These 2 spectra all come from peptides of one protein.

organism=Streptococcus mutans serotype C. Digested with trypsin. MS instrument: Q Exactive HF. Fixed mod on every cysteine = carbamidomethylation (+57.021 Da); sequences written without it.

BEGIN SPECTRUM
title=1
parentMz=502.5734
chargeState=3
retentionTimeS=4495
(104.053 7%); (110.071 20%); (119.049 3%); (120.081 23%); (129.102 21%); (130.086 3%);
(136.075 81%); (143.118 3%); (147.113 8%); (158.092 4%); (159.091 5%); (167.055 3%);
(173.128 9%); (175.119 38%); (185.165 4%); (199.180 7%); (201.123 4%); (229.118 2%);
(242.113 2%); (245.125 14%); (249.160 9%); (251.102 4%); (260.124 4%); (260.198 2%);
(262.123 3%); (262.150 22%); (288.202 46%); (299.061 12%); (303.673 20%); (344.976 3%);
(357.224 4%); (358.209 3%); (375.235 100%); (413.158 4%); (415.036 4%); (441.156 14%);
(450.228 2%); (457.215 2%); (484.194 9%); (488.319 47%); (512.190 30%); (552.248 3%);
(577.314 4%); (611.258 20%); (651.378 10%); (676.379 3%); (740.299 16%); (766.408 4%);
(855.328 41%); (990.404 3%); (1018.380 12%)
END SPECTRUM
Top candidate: DGMHAVEDYIISR - 0.99
Assignments: 104.053: Imm-M, 110.071: Imm-H, 136.075: Imm-Y, 158.092: y1-NH3, 173.128: internal IS-CO, 175.119: y1, 201.123: internal IS, 229.118: internal VE, 245.125: y2-NH3, 262.150: y2, 357.224: y3-H2O, 358.209: y3-NH3, 375.235: y3, 413.158: a4, 441.156: b4, 484.194: a5, 488.319: y4, 512.190: b5, 611.258: b6, 651.378: y5, 740.299: b7, 766.408: y6, 855.328: b8, 1018.380: b9

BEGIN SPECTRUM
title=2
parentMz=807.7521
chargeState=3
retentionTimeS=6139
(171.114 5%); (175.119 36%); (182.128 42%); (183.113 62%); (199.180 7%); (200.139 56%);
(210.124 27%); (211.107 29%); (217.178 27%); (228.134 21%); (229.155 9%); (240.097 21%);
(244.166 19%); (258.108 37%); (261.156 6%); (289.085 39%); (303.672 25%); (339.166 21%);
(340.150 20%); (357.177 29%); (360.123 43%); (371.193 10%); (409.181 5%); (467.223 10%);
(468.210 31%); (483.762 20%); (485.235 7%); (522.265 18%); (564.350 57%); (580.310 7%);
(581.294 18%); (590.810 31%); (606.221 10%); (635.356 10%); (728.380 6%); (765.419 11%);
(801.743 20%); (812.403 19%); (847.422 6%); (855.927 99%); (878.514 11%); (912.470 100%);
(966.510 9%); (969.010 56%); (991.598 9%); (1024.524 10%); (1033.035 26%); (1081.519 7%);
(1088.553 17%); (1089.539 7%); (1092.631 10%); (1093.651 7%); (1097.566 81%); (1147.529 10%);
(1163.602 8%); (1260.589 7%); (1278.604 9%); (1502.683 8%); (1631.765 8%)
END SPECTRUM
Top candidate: QVEQLISSQIDVDRMDYLLR - 0.99
Assignments: 175.119: y1, 200.139: a2, 210.124: b2-H2O, 211.107: b2-NH3, 228.134: b2, 240.097: internal EQ-H2O, 258.108: internal EQ, 339.166: b3-H2O, 340.150: b3-NH3, 357.177: b3, 371.193: internal EQL, 467.223: b4-H2O, 468.210: b4-NH3, 483.762: y7^2, 485.235: b4, 564.350: y4, 580.310: b5-H2O, 581.294: b5-NH3, 590.810: y9^2, 801.743: p-H2O^3, 847.422: y14-NH3^2, 855.927: y14^2, 912.470: y15^2, 966.510: y7, 969.010: y16^2, 1024.524: y17-NH3^2, 1033.035: y17^2, 1088.553: y18-H2O^2, 1097.566: y18^2, 1278.604: y10-NH3

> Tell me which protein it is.
HD domain-containing protein (IGS65_004430, A0AAX1K4K8).

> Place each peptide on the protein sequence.
QVEQLISSQIDVDRMDYLLR (155-174), DGMHAVEDYIISR (207-219).

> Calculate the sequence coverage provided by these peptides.
In residues: 33 of 434, or 8%.